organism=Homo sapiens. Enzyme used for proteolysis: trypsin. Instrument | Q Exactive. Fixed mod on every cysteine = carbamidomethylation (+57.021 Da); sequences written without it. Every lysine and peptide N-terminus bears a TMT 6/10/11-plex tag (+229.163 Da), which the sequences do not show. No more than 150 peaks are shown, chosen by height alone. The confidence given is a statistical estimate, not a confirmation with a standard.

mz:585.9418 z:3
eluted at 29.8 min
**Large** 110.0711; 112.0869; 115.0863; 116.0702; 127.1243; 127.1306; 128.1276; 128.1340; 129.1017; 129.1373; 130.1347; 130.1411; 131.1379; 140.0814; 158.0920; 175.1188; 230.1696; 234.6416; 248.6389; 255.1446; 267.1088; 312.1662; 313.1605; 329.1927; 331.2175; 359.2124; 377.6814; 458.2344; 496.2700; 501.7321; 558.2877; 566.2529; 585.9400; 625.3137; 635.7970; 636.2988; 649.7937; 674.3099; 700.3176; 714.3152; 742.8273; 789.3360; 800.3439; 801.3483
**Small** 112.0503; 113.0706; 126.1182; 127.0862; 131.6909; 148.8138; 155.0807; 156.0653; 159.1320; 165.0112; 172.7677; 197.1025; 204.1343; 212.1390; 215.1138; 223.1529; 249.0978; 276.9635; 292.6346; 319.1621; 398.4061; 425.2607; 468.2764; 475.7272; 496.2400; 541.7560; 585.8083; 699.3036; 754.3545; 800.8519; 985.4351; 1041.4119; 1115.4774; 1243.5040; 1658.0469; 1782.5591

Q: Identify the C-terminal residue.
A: That is arginine (R).

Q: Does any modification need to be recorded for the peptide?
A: No, there is none to report.

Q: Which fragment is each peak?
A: [(110.0711, "H immonium"), (112.0869, "R-NH3 immonium"), (126.1182, "reporter"), (127.0862, "int. GP-CO"), (127.1243, "reporter"), (127.1306, "reporter"), (128.1276, "reporter"), (128.1340, "reporter"), (129.1373, "reporter"), (130.1347, "reporter"), (130.1411, "reporter"), (131.1379, "reporter"), (155.0807, "int. GP"), (158.0920, "y1-NH3"), (175.1188, "y1"), (230.1696, "tag ion"), (248.6389, "b2++"), (249.0978, "int. HE-H2O"), (255.1446, "y2-NH3"), (267.1088, "int. HE"), (312.1662, "y3-NH3"), (313.1605, "b3++"), (329.1927, "y3"), (331.2175, "a1"), (359.2124, "b1"), (377.6814, "b4++"), (458.2344, "y4"), (468.2764, "a2"), (475.7272, "b6-NH3++"), (496.2700, "b2"), (501.7321, "y9++"), (541.7560, "b7++"), (566.2529, "y10++"), (585.9400, "parent+++"), (625.3137, "b3"), (649.7937, "b9++"), (674.3099, "y6"), (699.3036, "y12++"), (714.3152, "b10++"), (742.8273, "b11++"), (754.3545, "b4"), (789.3360, "y7"), (985.4351, "y9-NH3")]

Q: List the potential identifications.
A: EHEEGRDSEEGPR
Est. probability: 99%

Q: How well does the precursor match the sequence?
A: Expected m/z 585.9414; deviation +0.7 ppm.

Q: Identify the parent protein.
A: Hepatoma-derived growth factor-related protein 2 (HDGFL2, Q7Z4V5), residues 618 to 630.